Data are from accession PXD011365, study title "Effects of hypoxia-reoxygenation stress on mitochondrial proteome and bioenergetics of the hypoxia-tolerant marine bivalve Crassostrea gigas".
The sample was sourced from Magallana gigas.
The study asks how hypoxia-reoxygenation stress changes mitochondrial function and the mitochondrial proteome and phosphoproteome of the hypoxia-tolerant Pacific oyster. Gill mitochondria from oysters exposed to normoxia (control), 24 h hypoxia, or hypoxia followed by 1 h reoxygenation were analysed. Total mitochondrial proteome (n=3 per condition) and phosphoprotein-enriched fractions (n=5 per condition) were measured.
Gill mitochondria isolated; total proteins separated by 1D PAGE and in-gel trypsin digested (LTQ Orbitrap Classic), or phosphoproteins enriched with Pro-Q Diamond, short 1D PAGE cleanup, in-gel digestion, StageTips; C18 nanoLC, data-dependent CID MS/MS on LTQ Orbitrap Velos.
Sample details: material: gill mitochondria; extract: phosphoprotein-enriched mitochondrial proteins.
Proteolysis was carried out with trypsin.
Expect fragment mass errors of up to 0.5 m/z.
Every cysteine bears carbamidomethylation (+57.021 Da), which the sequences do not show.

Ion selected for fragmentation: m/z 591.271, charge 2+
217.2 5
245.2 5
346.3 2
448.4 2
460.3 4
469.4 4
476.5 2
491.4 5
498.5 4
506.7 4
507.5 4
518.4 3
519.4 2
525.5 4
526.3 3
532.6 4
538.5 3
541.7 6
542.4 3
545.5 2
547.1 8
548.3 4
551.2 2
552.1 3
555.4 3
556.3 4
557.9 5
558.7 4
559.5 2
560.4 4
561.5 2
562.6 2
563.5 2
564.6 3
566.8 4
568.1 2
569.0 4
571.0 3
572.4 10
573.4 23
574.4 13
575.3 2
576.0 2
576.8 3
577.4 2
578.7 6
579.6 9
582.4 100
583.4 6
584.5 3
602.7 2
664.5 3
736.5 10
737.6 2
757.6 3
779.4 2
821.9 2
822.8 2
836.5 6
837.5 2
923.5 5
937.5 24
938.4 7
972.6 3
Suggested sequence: MLTGDSEETAK (99%)
Calculated mass: 1180.5282 Da
Share of listed intensity explained: 42%
Neutral mass: 1180.527 Da
Residues whose order the peaks leave open: M1-L2, S6-K11
Peaks accounted for:
217.2 5 a2
245.2 5 b2
346.3 2 b3
448.4 2 none
460.3 4 none
469.4 4 none
476.5 2 none
491.4 5 none
498.5 4 none
506.7 4 none
507.5 4 none
518.4 3 b5
519.4 2 none
525.5 4 none
526.3 3 none
532.6 4 none
538.5 3 none
541.7 6 none
542.4 3 none
545.5 2 none
547.1 8 none
548.3 4 none
551.2 2 none
552.1 3 none
555.4 3 none
556.3 4 none
557.9 5 none
558.7 4 none
559.5 2 none
560.4 4 none
561.5 2 none
562.6 2 none
563.5 2 none
564.6 3 none
566.8 4 none
568.1 2 none
569.0 4 none
571.0 3 none
572.4 10 none
573.4 23 none
574.4 13 none
575.3 2 none
576.0 2 none
576.8 3 none
577.4 2 none
578.7 6 none
579.6 9 none
582.4 100 prec-H2O++
583.4 6 none
584.5 3 none
602.7 2 none
664.5 3 y6
736.5 10 none
737.6 2 none
757.6 3 none
779.4 2 y7
821.9 2 none
822.8 2 none
836.5 6 y8
837.5 2 y8 M+1
923.5 5 none
937.5 24 y9
938.4 7 y9 M+1
972.6 3 none